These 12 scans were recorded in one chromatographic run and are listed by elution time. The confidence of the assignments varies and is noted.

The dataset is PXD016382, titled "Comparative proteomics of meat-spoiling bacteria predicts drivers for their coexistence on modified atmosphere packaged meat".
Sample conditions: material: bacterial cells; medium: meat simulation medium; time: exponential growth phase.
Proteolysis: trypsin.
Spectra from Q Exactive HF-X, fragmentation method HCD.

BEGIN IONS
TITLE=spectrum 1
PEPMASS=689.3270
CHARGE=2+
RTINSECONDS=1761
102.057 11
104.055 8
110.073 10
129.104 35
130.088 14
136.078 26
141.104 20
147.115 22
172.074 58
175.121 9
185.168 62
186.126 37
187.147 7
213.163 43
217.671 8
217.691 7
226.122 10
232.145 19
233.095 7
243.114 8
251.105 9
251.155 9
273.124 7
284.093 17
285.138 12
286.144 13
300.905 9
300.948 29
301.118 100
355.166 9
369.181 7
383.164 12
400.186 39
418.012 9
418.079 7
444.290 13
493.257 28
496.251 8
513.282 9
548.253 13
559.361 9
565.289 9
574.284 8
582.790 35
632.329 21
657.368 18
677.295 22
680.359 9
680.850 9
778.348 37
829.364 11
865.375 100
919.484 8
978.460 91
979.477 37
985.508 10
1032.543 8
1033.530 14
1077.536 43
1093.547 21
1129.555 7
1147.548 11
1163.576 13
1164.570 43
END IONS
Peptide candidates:
  NGEVLSTESNDGR (secure)
Calculated mass: 1376.6168 Da
Matched intensity: 44%
From protein: O-methyltransferase (RAK27_04150, A0AAW9K6A8)
Order taken from the database: N1-G2, S9-D11
Interpreted peaks: imm E (102.057) | b2+ (172.074) | y1+ (175.121) | y2+ (232.145) | a3+ (273.124) | b3-NH3+ (284.093) | internal GEV (286.144) | b3+ (301.118) | b4-NH3+ (383.164) | b4+ (400.186) | b5-NH3+ (496.251) | y5+ (548.253) | y6+ (677.295) | y7+ (778.348) | y8+ (865.375) | y9+ (978.460) | y10+ (1077.536)

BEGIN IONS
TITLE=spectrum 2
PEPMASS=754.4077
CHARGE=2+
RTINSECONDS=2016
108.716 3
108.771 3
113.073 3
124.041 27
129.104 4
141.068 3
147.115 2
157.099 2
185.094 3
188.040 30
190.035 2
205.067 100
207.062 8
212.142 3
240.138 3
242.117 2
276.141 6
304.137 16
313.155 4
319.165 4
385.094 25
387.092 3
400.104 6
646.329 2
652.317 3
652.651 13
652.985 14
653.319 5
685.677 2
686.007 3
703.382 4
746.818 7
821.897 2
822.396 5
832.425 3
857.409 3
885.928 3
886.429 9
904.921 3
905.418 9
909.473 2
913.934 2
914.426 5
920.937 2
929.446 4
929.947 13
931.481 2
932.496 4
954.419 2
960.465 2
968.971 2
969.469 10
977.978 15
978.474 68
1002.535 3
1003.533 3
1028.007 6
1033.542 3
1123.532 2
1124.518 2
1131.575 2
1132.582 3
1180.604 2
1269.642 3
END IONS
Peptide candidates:
  KAQFTSSITNPSAR (uncertain)
Interpreted peaks: b6-NH3+ (646.329) | y9+ (932.496) | y10+ (1033.542) | y11+ (1180.604)

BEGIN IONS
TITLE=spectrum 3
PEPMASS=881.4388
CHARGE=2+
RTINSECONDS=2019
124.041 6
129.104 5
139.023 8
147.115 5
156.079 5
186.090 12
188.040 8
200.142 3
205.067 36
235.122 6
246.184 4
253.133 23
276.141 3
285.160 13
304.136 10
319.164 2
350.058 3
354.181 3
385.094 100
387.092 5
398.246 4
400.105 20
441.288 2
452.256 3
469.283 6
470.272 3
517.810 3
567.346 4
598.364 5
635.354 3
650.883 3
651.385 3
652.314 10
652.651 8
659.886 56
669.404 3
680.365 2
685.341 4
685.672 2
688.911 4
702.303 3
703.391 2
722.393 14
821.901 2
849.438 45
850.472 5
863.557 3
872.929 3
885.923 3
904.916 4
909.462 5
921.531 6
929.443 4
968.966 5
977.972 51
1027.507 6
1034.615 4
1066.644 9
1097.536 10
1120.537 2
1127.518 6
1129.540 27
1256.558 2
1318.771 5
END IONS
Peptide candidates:
  ARENGENIQDEM[Oxidation]LVK (probable)
Calculated mass: 1760.8363 Da
Matched intensity: 12%
From protein: ATP synthase subunit b (atpF, A0AAW9JYK0)
Order taken from the database: A1-D10
Interpreted peaks: y1-H2O+ (129.104) | y1+ (147.115) | y2+ (246.184) | y5+ (635.354) | b12++ (702.303) | p-CH4SO++ (849.438) | p-NH3++ (872.929) | b10+ (1127.518) | b11+ (1256.558)

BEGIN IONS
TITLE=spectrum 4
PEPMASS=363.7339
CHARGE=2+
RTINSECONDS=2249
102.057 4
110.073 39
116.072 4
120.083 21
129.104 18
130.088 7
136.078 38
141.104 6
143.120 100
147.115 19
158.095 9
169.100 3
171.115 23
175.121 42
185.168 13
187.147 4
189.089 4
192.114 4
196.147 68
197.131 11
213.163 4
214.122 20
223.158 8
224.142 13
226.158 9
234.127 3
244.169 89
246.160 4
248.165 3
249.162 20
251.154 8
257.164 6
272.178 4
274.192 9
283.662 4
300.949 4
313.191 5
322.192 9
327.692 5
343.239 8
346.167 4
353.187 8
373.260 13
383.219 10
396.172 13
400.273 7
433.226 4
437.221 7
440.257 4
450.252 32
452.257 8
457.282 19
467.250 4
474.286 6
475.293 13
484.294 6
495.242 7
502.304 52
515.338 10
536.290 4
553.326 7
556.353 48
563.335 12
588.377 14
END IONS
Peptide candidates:
  GLVNVPK (secure)
Calculated mass: 725.4436 Da
Matched intensity: 35%
From protein: histidine kinase (RAK27_14205, A0AAW9K1T1)
Order taken from the database: G1-L2
Interpreted peaks: y1-H2O+ (129.104) | y1-NH3+ (130.088) | a2+ (143.120) | y1+ (147.115) | b2+ (171.115) | y2-H2O+ (226.158) | y2+ (244.169) | internal VNV (313.191) | y3+ (343.239) | y4-NH3+ (440.257) | y4+ (457.282) | y5+ (556.353)

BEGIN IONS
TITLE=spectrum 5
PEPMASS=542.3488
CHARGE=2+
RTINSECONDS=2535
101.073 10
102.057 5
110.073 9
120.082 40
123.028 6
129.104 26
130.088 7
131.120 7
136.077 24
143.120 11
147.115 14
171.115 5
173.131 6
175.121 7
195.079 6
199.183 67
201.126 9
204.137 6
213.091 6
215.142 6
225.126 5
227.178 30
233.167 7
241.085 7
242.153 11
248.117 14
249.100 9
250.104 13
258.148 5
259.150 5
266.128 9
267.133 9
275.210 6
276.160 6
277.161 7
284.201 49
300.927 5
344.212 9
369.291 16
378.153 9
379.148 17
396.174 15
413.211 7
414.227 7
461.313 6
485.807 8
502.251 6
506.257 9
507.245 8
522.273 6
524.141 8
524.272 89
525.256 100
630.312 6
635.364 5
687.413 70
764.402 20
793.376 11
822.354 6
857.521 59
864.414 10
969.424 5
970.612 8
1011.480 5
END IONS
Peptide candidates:
  LLGLPESVKK (secure)
Calculated mass: 1082.6699 Da
Matched intensity: 37%
From protein: ParB/RepB/Spo0J family partition protein (RAK27_13050, A0AAW9K135)
Order taken from the database: P5-E6, S7-V8
Interpreted peaks: imm E (102.057) | y1-H2O+ (129.104) | y1-NH3+ (130.088) | y1+ (147.115) | a2+ (199.183) | b2+ (227.178) | y2+ (275.210) | b3+ (284.201) | y6++ (344.212) | internal PESV (413.211) | y4+ (461.313) | y9++ (485.807) | y6+ (687.413) | y8+ (857.521) | y9+ (970.612)

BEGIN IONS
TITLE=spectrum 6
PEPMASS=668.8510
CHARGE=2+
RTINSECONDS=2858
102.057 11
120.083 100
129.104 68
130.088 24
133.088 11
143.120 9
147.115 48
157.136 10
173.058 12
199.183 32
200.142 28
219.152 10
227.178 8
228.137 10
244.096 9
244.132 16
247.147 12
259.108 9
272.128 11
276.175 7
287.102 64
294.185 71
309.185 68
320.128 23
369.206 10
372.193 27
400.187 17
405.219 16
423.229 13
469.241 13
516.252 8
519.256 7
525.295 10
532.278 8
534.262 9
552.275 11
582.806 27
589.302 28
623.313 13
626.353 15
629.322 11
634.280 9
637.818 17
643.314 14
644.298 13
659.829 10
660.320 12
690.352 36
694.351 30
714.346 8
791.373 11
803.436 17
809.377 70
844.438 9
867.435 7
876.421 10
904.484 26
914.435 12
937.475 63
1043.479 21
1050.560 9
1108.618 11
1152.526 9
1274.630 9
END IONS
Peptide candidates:
  GDFLTITGPSGSGK (secure)
Calculated mass: 1335.6670 Da
Matched intensity: 30%
From protein: Putative transporter subunit: ATP-binding component of ABC superfamily (ybbL, A0A0R2J032)
Order taken from the database: G1-D2, P9-G13
Interpreted peaks: imm F (120.083) | y1-H2O+ (129.104) | y1-NH3+ (130.088) | y1+ (147.115) | b2+ (173.058) | b3+ (320.128) | b5-H2O+ (516.252) | y6+ (532.278) | b5+ (534.262) | y7+ (589.302) | y8+ (690.352) | y9+ (803.436) | y10+ (904.484)

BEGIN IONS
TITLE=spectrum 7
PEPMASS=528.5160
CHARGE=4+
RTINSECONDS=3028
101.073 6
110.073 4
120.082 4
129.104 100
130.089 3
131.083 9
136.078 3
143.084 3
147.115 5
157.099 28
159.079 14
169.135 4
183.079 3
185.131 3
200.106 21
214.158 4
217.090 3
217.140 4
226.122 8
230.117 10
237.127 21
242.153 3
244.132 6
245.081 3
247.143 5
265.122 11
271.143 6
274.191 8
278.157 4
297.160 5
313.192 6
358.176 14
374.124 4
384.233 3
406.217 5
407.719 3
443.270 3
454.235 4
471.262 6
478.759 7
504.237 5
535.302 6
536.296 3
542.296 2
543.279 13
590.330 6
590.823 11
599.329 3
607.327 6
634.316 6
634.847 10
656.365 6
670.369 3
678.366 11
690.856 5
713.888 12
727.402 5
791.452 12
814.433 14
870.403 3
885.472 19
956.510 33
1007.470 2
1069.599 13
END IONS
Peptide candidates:
  IMDEEILFLHHDENLDK (probable)
Calculated mass: 2110.0041 Da
Matched intensity: 29%
From protein: LysR family transcriptional regulator (RAK27_17925, A0AAW9JY99)
Order taken from the database: I1-I6, F8-L9, H11-D16
Interpreted peaks: imm H (110.073) | imm F (120.082) | y1-H2O+ (129.104) | y1-NH3+ (130.089) | y1+ (147.115) | a2+ (217.140) | y2-H2O+ (244.132) | y6-H2O++ (358.176) | y4-H2O+ (471.262) | y8++ (504.237) | y10++ (634.316) | y11++ (690.856) | y7+ (870.403) | y8+ (1007.470)
Likely interfering peptide: GVSAAQIAASAIHQMK (3+, m/z 528.29): b2+ (157.099) | y2+ (278.157) | y3+ (406.217) | y4+ (543.279) | y5+ (656.365) | y6+ (727.402) | y7+ (814.433) | y8+ (885.472) | y9+ (956.510) | y10+ (1069.599)

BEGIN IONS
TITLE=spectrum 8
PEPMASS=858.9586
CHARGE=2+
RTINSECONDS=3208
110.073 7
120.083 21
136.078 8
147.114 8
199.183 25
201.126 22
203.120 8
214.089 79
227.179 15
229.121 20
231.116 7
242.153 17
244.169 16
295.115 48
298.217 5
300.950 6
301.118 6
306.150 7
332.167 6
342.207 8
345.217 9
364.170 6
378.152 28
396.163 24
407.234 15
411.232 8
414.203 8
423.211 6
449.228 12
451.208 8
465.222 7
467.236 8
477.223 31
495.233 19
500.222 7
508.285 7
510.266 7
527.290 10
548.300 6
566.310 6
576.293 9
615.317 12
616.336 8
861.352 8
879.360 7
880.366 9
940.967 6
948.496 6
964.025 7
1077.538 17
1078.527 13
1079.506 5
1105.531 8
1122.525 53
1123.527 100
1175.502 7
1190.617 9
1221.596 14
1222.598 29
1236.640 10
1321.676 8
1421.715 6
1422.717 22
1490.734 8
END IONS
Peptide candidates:
  LIDNAIEEIQLTGC[Carbamidomethyl]K (probable)
Calculated mass: 1715.8764 Da
Matched intensity: 13%
From protein: Prephenate dehydratase (pheA, A0AAW9K2I3)
Order taken from the database: N4-A5, E8-L11, G13-C14
Interpreted peaks: y1+ (147.114) | a2+ (199.183) | b2+ (227.179) | b3+ (342.207) | y3+ (364.170) | y4+ (465.222) | b5-NH3+ (510.266) | b5+ (527.290) | y8+ (948.496) | y9+ (1077.538) | y10+ (1190.617) | y13+ (1490.734)

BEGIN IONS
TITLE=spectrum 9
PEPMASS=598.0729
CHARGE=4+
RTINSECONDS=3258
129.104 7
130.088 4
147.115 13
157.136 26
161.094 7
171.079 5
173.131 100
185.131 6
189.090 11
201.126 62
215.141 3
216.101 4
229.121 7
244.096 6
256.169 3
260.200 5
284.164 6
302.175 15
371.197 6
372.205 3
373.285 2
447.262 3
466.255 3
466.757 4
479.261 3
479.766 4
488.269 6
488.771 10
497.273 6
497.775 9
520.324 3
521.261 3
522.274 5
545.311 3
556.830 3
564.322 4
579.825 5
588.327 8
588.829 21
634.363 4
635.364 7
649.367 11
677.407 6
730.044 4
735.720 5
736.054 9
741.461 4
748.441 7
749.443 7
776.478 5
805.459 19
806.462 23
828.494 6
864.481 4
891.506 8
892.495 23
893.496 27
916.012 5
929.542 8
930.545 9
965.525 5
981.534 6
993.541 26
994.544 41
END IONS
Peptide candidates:
  AINEMMDRPVVNKDVLEFIR (probable)
Calculated mass: 2388.2294 Da
Matched intensity: 12%
From protein: tRNA 5-hydroxyuridine methyltransferase (trmR, A0AAW9JVG7)
Order taken from the database: A1-I2, N3-E4, M6-K13, E17-R20
Interpreted peaks: a2+ (157.136) | b2+ (185.131) | y4+ (564.322) | y5+ (677.407) | y18+++ (735.720) | y18+++ isotope (736.054) | y6+ (776.478) | y7+ (891.506) | y15++ (916.012) | y16++ (981.534)

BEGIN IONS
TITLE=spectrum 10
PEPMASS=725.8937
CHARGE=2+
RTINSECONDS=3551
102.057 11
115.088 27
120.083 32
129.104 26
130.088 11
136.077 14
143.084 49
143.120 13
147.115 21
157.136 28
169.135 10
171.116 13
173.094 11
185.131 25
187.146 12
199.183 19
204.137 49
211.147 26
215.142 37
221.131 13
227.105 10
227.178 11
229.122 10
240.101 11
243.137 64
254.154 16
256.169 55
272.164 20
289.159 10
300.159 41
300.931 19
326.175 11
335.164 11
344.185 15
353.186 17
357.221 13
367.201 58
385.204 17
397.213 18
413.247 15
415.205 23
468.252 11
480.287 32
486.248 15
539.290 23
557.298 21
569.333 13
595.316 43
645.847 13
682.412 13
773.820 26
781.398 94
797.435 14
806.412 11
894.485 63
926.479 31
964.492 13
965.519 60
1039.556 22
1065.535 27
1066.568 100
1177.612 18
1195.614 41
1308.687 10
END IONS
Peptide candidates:
  AALETAIWDLYGK (secure)
Calculated mass: 1449.7504 Da
Matched intensity: 63%
From protein: o-succinylbenzoate synthase (menC, A0AAW9K318)
Order taken from the database: none
Interpreted peaks: imm E (102.057) | a2+ (115.088) | y1-H2O+ (129.104) | y1-NH3+ (130.088) | imm Y (136.077) | b2+ (143.084) | y1+ (147.115) | internal TA (173.094) | y2+ (204.137) | internal LE-CO (215.142) | internal DL (229.122) | internal LE (243.137) | b3+ (256.169) | internal LET-H2O (326.175) | internal LET (344.185) | y3+ (367.201) | internal IWD (415.205) | b5-H2O+ (468.252) | y4+ (480.287) | b6-H2O+ (539.290) | b6+ (557.298) | y5+ (595.316) | y11-H2O++ (645.847) | y6+ (781.398) | y7+ (894.485) | y8+ (965.519) | y9+ (1066.568) | y10-H2O+ (1177.612) | y10+ (1195.614) | y11+ (1308.687)
Likely interfering peptide: ALDLLEDLGLSHR (2+, m/z 726.41): b2+ (185.131) | b3+ (300.159) | b4+ (413.247) | y6+ (682.412) | y7+ (797.435) | y8+ (926.479)

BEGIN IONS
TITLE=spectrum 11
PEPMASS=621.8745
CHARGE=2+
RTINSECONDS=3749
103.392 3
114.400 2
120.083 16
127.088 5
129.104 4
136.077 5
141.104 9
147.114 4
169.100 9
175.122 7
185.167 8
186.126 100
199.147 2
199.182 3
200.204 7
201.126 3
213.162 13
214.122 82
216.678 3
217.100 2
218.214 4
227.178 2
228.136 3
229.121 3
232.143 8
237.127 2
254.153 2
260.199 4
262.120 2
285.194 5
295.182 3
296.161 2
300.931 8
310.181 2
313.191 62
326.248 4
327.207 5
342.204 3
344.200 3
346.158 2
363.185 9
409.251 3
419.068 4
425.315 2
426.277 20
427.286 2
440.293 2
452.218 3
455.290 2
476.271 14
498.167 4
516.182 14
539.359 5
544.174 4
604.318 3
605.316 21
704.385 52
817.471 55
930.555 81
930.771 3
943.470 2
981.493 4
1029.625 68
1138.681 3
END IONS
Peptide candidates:
  NVVLIVELMGR (secure)
Calculated mass: 1241.7166 Da
Matched intensity: 80%
Order taken from the database: N1-V2
Interpreted peaks: y1+ (175.122) | internal VL-CO (185.167) | a2+ (186.126) | internal VV (199.147) | internal LI-CO (199.182) | internal VE-CO (201.126) | internal VL (213.162) | b2+ (214.122) | internal LI (227.178) | internal VE (229.121) | y2+ (232.143) | a3+ (285.194) | b3-H2O+ (295.182) | b3-NH3+ (296.161) | b3+ (313.191) | internal VLI (326.248) | internal IVE (342.204) | y3-NH3+ (346.158) | y3+ (363.185) | b4-NH3+ (409.251) | internal VVLI (425.315) | b4+ (426.277) | internal LIVE (455.290) | y4+ (476.271) | b5+ (539.359) | y5+ (605.316) | y6+ (704.385) | y7+ (817.471) | y8+ (930.555) | y9+ (1029.625)

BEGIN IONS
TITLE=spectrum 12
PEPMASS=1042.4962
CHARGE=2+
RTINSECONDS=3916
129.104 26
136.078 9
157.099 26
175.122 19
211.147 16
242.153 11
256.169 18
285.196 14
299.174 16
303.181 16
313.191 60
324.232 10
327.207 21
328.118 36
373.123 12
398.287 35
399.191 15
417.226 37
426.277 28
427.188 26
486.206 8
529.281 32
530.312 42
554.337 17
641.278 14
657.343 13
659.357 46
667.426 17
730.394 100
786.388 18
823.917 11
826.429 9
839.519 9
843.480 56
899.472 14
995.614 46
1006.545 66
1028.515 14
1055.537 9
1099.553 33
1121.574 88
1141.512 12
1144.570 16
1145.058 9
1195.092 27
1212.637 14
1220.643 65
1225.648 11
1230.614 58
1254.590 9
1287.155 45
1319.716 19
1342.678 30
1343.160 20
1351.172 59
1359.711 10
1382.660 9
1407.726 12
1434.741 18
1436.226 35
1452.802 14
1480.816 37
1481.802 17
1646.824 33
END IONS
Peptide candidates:
  MDTFTEFIAEIEQPEQR (probable)
Calculated mass: 2082.9568 Da
Matched intensity: 13%
From protein: Iron chaperone (RAK27_13190, A0AAW9K781)
Order taken from the database: M1-E6, P14-E15
Interpreted peaks: y1+ (175.122) | y2+ (303.181) | y4+ (529.281) | y5+ (657.343) | y6+ (786.388) | y7+ (899.472) | y8+ (1028.515) | y9+ (1099.553) | y10+ (1212.637) | y11-NH3+ (1342.678) | y11+ (1359.711)